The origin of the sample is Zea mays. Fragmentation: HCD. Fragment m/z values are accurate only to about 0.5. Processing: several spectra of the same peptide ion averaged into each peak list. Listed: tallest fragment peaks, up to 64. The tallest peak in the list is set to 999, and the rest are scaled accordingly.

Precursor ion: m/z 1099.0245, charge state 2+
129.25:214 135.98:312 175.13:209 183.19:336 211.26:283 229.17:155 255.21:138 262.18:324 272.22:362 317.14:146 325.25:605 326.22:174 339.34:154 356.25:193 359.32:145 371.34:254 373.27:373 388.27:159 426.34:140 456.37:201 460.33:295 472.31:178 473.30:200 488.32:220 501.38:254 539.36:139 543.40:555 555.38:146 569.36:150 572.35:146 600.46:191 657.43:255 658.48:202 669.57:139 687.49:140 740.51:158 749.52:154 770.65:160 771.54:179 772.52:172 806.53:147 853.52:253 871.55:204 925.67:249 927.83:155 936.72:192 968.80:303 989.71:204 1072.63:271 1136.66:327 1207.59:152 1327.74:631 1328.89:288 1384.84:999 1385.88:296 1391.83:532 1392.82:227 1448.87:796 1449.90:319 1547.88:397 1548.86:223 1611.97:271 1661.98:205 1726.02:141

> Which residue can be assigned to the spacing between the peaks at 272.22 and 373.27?
It works out to 101.05, which fits threonine (T) (residue mass 101.05).

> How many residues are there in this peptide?
Its length is 20 residues.

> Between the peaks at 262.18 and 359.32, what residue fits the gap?
That is a gap of 97.14, so it matches proline (P) (residue mass 97.05).

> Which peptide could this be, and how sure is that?
1. TC[Carbamidomethyl]PLNYGPSAFAM[Oxidation]LDAVTPR | almost certain, 99%

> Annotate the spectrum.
{"175.13": "y1 +R", "272.22": "y2 +P", "373.27": "y3 +T", "543.40": "y5 +AV", "771.54": "y7 +LD", "989.71": "y9 +AM[Oxidation]", "1136.66": "y10 +F", "1207.59": "y11 +A", "1391.83": "y13 +PS", "1448.87": "y14 +G", "1611.97": "y15 +Y", "968.80": "y18^2 +PLN", "262.18": "b2 +TC[Carbamidomethyl]", "359.32": "b3 +P", "749.52": "b6 +LNY", "255.21": "y2-NH3", "356.25": "y3-NH3", "687.49": "y13-H2O^2", "569.36": "b5-NH3", "472.31": "b4 or y4", "806.53": "b7 or y15^2", "1726.02": "y16 or b16", "135.98": "Imm-Y", "1392.82": "y13 13C", "1449.90": "y14 13C"}

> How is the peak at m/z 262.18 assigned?
m/z 262.18 is labelled b2, which refers to the first 2 residues (TC), charge 1+.

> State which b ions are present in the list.
b2, b3 and b6.

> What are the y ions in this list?
y1, y2, y3, y5, y7, y9, y10, y11, y13, y14, y15 and y18.